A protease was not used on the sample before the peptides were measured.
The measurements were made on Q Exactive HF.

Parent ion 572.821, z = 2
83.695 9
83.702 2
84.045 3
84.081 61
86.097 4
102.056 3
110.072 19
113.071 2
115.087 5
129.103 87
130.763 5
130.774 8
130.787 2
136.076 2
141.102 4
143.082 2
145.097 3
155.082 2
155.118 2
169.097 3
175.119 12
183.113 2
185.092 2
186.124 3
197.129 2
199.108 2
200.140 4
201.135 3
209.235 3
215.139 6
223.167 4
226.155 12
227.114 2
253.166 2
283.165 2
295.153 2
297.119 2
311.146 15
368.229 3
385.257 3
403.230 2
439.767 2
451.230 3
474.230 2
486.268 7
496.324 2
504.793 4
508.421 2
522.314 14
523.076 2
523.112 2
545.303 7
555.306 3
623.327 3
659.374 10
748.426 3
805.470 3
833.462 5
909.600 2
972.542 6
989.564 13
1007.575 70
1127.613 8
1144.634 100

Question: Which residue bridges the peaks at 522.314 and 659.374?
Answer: The gap amounts to 137.060; the matching residue is histidine (H) at residue mass 137.059.

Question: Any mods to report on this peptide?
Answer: Negative.

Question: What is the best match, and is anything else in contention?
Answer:
- EISRHPLRH [very high]

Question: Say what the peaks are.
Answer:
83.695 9 n/a
83.702 2 n/a
84.045 3 imm E-H2O
84.081 61 n/a
86.097 4 imm L/I
102.056 3 a(1)+
110.072 19 imm H
113.071 2 n/a
115.087 5 n/a
129.103 87 n/a
130.763 5 n/a
130.774 8 n/a
130.787 2 n/a
136.076 2 n/a
141.102 4 n/a
143.082 2 n/a
145.097 3 n/a
155.082 2 n/a
155.118 2 n/a
169.097 3 n/a
175.119 12 n/a
183.113 2 n/a
185.092 2 n/a
186.124 3 n/a
197.129 2 n/a
199.108 2 n/a
200.140 4 n/a
201.135 3 n/a
209.235 3 n/a
215.139 6 a(2)+
223.167 4 n/a
226.155 12 n/a
227.114 2 n/a
253.166 2 n/a
283.165 2 n/a
295.153 2 y(2)-NH3+
297.119 2 n/a
311.146 15 n/a
368.229 3 n/a
385.257 3 n/a
403.230 2 n/a
439.767 2 n/a
451.230 3 n/a
474.230 2 n/a
486.268 7 b(4)+
496.324 2 n/a
504.793 4 n/a
508.421 2 n/a
522.314 14 y(4)+
523.076 2 n/a
523.112 2 n/a
545.303 7 n/a
555.306 3 n/a
623.327 3 b(5)+
659.374 10 y(5)+
748.426 3 n/a
805.470 3 a(7)+
833.462 5 b(7)+
909.600 2 n/a
972.542 6 b(8)-NH3+
989.564 13 b(8)+
1007.575 70 n/a
1127.613 8 n/a
1144.634 100 p+